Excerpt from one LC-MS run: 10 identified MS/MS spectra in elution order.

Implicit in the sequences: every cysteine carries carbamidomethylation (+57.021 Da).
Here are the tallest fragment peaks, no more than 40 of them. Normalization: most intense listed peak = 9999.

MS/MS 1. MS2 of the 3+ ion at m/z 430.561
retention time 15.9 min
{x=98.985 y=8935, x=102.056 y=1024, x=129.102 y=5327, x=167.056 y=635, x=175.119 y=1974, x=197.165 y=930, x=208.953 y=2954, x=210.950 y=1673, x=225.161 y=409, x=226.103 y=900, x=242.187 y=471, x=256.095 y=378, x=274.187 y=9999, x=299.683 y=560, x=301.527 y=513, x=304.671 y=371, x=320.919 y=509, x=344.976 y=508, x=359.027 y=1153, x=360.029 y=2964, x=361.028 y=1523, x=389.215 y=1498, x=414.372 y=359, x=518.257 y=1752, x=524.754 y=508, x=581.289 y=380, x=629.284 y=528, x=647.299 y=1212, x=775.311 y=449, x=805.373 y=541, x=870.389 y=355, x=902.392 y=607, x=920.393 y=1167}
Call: KIKDGTEEDVR
Certainty: 0.99
Assigned peaks: 175.119 [y1+] | 274.187 [y2+] | 389.215 [y3+] | 518.257 [y4+] | 647.299 [y5+] | 805.373 [y7+] | 920.393 [y8+] | 524.754 [y9++] | 581.289 [y10++] | 242.187 [b2+] | 629.284 [y5-H2O+] | 902.392 [y8-H2O+] | 225.161 [b2-NH3+] | 102.056 [Imm-E]

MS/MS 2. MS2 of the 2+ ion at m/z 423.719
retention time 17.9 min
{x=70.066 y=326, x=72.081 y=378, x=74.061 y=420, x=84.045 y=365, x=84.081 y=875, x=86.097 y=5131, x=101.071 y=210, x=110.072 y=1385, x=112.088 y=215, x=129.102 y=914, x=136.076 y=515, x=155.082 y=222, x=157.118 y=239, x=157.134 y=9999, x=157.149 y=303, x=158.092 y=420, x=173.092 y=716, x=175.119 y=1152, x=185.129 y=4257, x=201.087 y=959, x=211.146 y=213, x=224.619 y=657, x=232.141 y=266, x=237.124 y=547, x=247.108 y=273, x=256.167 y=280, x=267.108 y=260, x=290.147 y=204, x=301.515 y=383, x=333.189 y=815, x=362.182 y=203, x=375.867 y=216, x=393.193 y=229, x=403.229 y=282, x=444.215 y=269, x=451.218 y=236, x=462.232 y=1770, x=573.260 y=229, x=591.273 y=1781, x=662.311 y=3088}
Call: ALAEETGR
Certainty: 0.99
Assigned peaks: 175.119 [y1+] | 232.141 [y2+] | 333.189 [y3+] | 462.232 [y4+] | 591.273 [y5+] | 662.311 [y6+] | 185.129 [b2+] | 256.167 [b3+] | 158.092 [y1-NH3+] | 444.215 [y4-H2O+] | 573.260 [y5-H2O+] | 157.134 [a2+] | 173.092 [AE-CO internal] | 201.087 [AE internal] | 74.061 [Imm-T] | 84.045 [Imm-E-H2O] | 86.097 [Imm-L/I] | 112.088 [Imm-R-NH3]

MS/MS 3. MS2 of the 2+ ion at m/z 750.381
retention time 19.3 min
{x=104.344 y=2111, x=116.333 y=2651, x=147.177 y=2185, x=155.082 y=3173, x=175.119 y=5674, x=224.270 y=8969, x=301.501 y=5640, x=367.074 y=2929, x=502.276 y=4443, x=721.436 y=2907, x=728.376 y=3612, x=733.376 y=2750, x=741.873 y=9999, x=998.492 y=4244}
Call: PGTNLTREEAQQR
Certainty: 0.90
Assigned peaks: 175.119 [y1+] | 502.276 [y4+] | 155.082 [b2+] | 998.492 [b9+] | 741.873 [precursor-NH3++]

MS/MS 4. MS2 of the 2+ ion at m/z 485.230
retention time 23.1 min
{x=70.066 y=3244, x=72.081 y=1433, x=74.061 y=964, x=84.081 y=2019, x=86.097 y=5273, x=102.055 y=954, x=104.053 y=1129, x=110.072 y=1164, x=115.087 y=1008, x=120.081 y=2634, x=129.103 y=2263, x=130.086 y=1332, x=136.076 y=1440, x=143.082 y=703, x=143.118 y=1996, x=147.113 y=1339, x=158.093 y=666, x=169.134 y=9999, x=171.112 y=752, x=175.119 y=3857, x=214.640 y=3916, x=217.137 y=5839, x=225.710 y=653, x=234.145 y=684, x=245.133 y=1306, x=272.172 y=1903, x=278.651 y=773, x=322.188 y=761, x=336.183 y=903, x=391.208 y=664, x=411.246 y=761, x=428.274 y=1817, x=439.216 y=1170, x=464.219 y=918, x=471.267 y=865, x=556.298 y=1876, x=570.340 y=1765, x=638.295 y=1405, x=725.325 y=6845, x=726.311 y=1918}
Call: LMSGTSMSR
Certainty: 0.90
Assigned peaks: 175.119 [y1+] | 638.295 [y6+] | 725.325 [y7+] | 245.133 [b2+] | 158.093 [y1-NH3+] | 217.137 [a2+] | 74.061 [Imm-T] | 86.097 [Imm-L/I] | 104.053 [Imm-M]

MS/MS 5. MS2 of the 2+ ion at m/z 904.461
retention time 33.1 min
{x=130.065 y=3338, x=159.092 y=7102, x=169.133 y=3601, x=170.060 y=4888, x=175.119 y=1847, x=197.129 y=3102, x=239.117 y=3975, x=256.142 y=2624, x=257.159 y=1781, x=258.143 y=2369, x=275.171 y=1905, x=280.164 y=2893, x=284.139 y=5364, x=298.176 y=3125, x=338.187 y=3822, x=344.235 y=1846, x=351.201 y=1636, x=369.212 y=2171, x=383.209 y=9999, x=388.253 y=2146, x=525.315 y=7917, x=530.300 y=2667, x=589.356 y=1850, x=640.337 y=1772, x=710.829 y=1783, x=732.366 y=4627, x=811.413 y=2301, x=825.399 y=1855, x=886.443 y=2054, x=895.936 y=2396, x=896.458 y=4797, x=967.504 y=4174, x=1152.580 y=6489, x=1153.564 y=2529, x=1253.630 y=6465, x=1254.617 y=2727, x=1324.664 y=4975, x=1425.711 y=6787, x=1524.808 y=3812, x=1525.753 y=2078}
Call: WPVTATGQAANADHLQK
Certainty: 0.99
Assigned peaks: 275.171 [y2+] | 388.253 [y3+] | 525.315 [y4+] | 640.337 [y5+] | 896.458 [y8+] | 967.504 [y9+] | 1152.580 [y11+] | 1253.630 [y12+] | 1324.664 [y13+] | 1425.711 [y14+] | 811.413 [y16++] | 284.139 [b2+] | 383.209 [b3+] | 710.829 [b14++] | 257.159 [y2-H2O+] | 258.143 [y2-NH3+] | 256.142 [a2+] | 895.936 [precursor-NH3++] | 169.133 [PV-CO internal] | 197.129 [PV internal] | 280.164 [PVT-H2O internal] | 298.176 [PVT internal] | 369.212 [PVTA internal] | 159.092 [Imm-W]

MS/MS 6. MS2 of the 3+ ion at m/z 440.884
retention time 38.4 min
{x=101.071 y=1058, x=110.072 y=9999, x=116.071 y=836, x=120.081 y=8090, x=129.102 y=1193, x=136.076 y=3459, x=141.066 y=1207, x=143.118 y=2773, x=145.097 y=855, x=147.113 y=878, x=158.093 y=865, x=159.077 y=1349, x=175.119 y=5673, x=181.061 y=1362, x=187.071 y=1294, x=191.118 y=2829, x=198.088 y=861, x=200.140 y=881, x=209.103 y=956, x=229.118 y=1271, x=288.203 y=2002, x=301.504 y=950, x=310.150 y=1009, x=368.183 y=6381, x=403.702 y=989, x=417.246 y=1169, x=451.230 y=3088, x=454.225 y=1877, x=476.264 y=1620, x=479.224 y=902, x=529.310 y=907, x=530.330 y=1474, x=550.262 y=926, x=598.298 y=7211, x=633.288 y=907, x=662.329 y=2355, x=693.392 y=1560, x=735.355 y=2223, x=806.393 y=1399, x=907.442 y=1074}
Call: QDAVTAHFFER
Certainty: 0.99
Assigned peaks: 175.119 [y1+] | 451.230 [y3+] | 598.298 [y4+] | 735.355 [y5+] | 368.183 [y5++] | 806.393 [y6+] | 403.702 [y6++] | 907.442 [y7+] | 454.225 [y7++] | 158.093 [y1-NH3+] | 101.071 [a1+] | 159.077 [DA-CO internal] | 187.071 [DA internal] | 209.103 [AH internal] | 310.150 [TAH internal] | 110.072 [Imm-H] | 120.081 [Imm-F]

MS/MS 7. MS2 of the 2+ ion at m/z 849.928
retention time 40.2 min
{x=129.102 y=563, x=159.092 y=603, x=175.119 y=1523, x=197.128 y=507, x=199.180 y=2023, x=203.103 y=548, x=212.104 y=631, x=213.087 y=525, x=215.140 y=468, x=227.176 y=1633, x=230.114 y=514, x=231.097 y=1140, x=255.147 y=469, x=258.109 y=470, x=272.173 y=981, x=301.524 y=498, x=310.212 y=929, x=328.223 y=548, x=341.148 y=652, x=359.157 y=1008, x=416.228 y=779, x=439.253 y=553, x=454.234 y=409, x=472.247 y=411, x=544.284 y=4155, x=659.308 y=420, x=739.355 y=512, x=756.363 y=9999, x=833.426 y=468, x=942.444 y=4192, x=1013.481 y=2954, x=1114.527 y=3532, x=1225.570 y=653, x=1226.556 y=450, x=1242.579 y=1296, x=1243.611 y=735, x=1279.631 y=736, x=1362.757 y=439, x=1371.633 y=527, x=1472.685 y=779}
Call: LLTEQTAWPDQGSPR
Certainty: 0.99
Assigned peaks: 175.119 [y1+] | 272.173 [y2+] | 416.228 [y4+] | 544.284 [y5+] | 659.308 [y6+] | 756.363 [y7+] | 942.444 [y8+] | 1013.481 [y9+] | 1114.527 [y10+] | 1242.579 [y11+] | 1371.633 [y12+] | 1472.685 [y13+] | 227.176 [b2+] | 328.223 [b3+] | 255.147 [y2-NH3+] | 1225.570 [y11-NH3+] | 310.212 [b3-H2O+] | 439.253 [b4-H2O+] | 199.180 [a2+] | 197.128 [LT-H2O internal] | 203.103 [TE-CO internal] | 212.104 [QT-H2O internal] | 213.087 [PD internal] | 215.140 [LT internal] | 230.114 [QT internal] | 231.097 [TE internal] | 258.109 [EQ internal] | 341.148 [PDQ internal] | 359.157 [TEQ internal] | 159.092 [Imm-W]

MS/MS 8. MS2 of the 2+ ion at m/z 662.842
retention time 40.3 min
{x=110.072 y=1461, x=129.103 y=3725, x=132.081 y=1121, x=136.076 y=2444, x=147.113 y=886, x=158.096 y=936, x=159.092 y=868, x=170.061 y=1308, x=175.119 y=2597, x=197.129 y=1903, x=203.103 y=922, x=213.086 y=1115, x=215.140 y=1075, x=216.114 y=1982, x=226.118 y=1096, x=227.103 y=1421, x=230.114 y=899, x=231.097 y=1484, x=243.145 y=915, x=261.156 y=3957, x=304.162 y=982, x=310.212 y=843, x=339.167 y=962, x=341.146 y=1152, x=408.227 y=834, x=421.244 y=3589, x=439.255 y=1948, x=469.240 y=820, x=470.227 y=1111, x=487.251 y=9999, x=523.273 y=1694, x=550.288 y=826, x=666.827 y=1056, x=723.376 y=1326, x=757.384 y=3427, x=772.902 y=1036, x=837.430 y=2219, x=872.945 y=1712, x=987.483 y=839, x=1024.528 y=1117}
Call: [Gln->pyro-Glu]-QLITEGGGVPENK
Certainty: 0.99
Assigned peaks: 147.113 [y1+] | 261.156 [y2+] | 487.251 [y4+] | 757.384 [y8+] | 987.483 [y10+] | 439.255 [b4+] | 129.103 [y1-H2O+] | 243.145 [y2-H2O+] | 469.240 [y4-H2O+] | 470.227 [y4-NH3+] | 421.244 [b4-H2O+] | 550.288 [b5-H2O+] | 197.129 [a2+] | 310.212 [a3+] | 203.103 [TE-CO internal] | 213.086 [TE-H2O internal] | 215.140 [IT internal] | 227.103 [PE internal] | 231.097 [TE internal] | 341.146 [PEN internal]

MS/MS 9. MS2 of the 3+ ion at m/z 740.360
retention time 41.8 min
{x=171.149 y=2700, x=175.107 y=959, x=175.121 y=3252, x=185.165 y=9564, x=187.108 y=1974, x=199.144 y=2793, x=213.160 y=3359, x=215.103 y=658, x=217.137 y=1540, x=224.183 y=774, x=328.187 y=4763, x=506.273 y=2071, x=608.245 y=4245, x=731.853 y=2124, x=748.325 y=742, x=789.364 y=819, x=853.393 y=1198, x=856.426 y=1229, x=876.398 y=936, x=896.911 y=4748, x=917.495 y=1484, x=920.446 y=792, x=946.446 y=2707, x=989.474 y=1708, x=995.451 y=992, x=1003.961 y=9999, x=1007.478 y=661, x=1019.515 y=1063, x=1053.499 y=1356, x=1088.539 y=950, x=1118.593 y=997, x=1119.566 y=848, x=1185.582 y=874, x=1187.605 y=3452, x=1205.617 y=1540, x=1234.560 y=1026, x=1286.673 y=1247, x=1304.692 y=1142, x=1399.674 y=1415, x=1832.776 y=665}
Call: LVDVSQDVIIREEDCGTDR
Certainty: 0.99
Assigned peaks: 175.121 [y1+] | 608.245 [y5+] | 731.853 [y12++] | 789.364 [y13++] | 853.393 [y14++] | 896.911 [y15++] | 946.446 [y16++] | 1003.961 [y17++] | 1053.499 [y18++] | 213.160 [b2+] | 328.187 [b3+] | 995.451 [y17-NH3++] | 185.165 [a2+] | 187.108 [VS internal] | 215.103 [VD internal]

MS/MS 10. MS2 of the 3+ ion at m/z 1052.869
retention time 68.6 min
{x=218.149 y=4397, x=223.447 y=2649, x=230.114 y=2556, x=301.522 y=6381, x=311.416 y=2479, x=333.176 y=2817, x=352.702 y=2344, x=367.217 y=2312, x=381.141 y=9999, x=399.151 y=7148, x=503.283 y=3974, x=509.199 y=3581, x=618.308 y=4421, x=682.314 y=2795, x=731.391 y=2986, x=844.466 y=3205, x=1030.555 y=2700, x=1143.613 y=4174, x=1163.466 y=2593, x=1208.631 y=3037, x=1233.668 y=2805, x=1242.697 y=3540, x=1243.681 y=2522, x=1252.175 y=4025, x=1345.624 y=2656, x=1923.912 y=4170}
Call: [Gln->pyro-Glu]-QDATQQSQQVETMITNKVDALILDAVDAK
Certainty: 0.90
Assigned peaks: 218.149 [y2+] | 333.176 [y3+] | 503.283 [y5+] | 618.308 [y6+] | 731.391 [y7+] | 844.466 [y8+] | 1143.613 [y11+] | 1242.697 [y12+] | 1030.555 [y19++] | 399.151 [b4+] | 381.141 [b4-H2O+] | 509.199 [b5-H2O+] | 230.114 [TQ internal]

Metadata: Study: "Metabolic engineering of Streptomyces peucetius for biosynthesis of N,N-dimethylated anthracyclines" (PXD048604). The sample analysed here came from Streptomyces peucetius subsp. caesius. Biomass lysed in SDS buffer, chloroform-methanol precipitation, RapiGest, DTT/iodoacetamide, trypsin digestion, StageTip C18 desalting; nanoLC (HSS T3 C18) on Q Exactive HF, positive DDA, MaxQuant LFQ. Protease for the digest: trypsin. Measured on Q Exactive HF (HCD).